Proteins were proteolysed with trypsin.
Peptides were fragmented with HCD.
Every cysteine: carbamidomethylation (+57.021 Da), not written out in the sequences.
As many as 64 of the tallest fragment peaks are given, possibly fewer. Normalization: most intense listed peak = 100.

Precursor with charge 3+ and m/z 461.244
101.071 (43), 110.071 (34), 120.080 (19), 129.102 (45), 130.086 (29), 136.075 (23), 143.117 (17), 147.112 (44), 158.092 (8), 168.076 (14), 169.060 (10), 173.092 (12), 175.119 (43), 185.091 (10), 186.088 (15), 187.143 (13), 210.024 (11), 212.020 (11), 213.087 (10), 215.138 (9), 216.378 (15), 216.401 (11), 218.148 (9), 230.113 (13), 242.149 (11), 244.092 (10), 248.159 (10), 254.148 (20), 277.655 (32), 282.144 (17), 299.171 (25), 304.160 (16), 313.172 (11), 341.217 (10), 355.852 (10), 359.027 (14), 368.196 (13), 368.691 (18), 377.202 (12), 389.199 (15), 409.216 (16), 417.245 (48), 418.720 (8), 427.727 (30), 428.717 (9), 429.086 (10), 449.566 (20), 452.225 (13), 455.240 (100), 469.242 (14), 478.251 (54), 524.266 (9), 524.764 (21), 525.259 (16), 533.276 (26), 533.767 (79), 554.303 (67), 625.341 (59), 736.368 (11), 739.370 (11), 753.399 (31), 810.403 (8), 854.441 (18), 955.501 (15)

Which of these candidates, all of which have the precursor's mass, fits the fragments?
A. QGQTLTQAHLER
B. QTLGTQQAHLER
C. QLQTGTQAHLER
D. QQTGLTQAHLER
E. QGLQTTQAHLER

Candidate E.

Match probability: 99%
Ions assigned:
| m/z | ion |
|---|---|
| 175.119 | y1 |
| 304.160 | y2 |
| 417.245 | y3 |
| 554.303 | y4 |
| 277.655 | y4^2+ |
| 625.341 | y5 |
| 313.172 | y5^2+ |
| 753.399 | y6 |
| 377.202 | y6^2+ |
| 854.441 | y7 |
| 427.727 | y7^2+ |
| 955.501 | y8 |
| 478.251 | y8^2+ |
| 186.088 | b2 |
| 299.171 | b3 |
| 736.368 | y6-NH3 |
| 368.196 | y6-H2O^2+ |
| 368.691 | y6-NH3^2+ |
| 418.720 | y7-H2O^2+ |
| 469.242 | y8-H2O^2+ |
| 533.276 | y9-H2O^2+ |
| 533.767 | y9-NH3^2+ |
| 168.076 | b2-H2O |
| 169.060 | b2-NH3 |
| 282.144 | b3-NH3 |
| 409.216 | b4-H2O |
| 739.370 | b7-H2O |
| 810.403 | b8-H2O |
| 101.071 | a1 |
| 158.092 | a2 |
| 455.240 | precursor-H2O^3+ |
| 230.113 | int(QT) |
| 242.149 | int(LQ) |
| 110.071 | imm(H) |